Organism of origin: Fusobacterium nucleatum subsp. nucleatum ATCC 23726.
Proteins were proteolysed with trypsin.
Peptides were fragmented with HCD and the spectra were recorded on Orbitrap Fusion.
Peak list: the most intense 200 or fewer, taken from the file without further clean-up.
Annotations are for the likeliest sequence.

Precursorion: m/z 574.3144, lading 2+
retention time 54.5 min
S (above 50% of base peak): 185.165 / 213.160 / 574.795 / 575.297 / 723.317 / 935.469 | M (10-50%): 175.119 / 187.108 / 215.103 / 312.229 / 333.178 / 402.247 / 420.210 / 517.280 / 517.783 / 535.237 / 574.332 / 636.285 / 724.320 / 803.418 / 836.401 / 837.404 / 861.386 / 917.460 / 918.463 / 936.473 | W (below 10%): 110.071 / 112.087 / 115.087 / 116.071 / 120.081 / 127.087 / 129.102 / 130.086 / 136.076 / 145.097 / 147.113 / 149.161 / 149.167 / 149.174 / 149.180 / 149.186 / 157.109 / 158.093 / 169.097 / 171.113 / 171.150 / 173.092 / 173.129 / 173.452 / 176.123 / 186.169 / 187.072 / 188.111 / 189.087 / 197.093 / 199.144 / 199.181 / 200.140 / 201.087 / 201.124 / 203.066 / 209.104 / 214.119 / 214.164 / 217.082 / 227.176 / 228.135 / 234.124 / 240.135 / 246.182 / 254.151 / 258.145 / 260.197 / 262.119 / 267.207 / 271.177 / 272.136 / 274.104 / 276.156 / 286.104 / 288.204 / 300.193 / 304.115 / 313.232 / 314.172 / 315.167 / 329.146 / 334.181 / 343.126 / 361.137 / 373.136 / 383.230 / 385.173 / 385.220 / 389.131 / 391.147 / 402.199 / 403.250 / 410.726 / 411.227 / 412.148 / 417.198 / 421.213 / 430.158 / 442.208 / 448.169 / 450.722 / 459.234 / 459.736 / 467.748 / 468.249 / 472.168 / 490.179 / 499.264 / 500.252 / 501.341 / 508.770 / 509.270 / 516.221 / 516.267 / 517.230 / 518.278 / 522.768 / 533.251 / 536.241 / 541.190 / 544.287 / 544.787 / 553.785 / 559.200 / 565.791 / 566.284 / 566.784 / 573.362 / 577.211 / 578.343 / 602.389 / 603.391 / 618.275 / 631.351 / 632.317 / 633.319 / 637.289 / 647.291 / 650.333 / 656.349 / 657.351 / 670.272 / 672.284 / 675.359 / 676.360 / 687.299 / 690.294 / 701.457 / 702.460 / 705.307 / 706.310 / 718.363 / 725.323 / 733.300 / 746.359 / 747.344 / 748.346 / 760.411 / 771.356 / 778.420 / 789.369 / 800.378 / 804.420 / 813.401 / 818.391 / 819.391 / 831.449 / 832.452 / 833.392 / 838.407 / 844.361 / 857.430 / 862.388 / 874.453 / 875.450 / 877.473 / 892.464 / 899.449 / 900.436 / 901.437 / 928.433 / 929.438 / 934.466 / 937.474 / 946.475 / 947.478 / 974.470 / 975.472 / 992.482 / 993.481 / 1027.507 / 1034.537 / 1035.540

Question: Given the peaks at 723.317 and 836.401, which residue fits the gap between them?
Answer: Observed difference: 113.084. Matching residue: leucine or isoleucine (L/I). Residue mass: 113.084.

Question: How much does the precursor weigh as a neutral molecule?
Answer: Take the m/z, subtract 1.00728, multiply what remains by 2, and you get 1146.614 Da.

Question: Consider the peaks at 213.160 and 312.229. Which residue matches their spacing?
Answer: Taking the difference yields 99.069, in agreement with valine (V), residue mass 99.068.

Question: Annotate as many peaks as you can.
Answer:
* 147.113 = y1
* 276.156 = y2
* 333.178 = y3
* 420.210 = y4
* 535.237 = y5
* 636.285 = y6
* 723.317 = y7
* 836.401 = y8
* 935.469 = y9
* 1034.537 = y10
* 213.160 = b2
* 312.229 = b3
* 129.102 = y1-18
* 130.086 = y1-17
* 258.145 = y2-18
* 315.167 = y3-18
* 402.199 = y4-18
* 517.230 = y5-18
* 618.275 = y6-18
* 705.307 = y7-18
* 818.391 = y8-18
* 917.460 = y9-18
* 459.234 = y9-18^2+
* 508.770 = y10-18^2+
* 185.165 = a2
* 171.150 = int. VV-28
* 173.129 = int. LS-28
* 187.072 = int. GE
* 189.087 = int. ST
* 199.144 = int. VV
* 201.124 = int. LS
* 203.066 = int. DS
* 217.082 = int. TD
* 274.104 = int. SGE
* 286.104 = int. STD-18
* 300.193 = int. VLS
* 304.115 = int. STD
* 361.137 = int. TDSG
* 389.131 = int. DSGE
* 391.147 = int. STDS
* 417.198 = int. LSTD
* 186.169 = a2 isotope
* 214.164 = b2 isotope
* 313.232 = b3 isotope
* 334.181 = y3 isotope
* 421.213 = y4 isotope
* 459.736 = y9-18^2+ isotope
* 509.270 = y10-18^2+ isotope
* 536.241 = y5 isotope
* 637.289 = y6 isotope
* 706.310 = y7-18 isotope
* 724.320 = y7 isotope
* 725.323 = y7 2nd isotope
* 819.391 = y8-18 isotope
* 837.404 = y8 isotope
* 838.407 = y8 2nd isotope
* 918.463 = y9-18 isotope
* 936.473 = y9 isotope
* 937.474 = y9 2nd isotope
* 1035.540 = y10 isotope

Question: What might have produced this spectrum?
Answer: IVVLSTDSGEK, secure
Another precursor seems to contribute: DVNFRDNIR, 2+, precursor 574.79. Ions: y1 175.119, b2 215.103, y2 288.204, b3 329.146, y3 402.247, b5 632.317, b6 747.344, b7 861.386, b8 974.470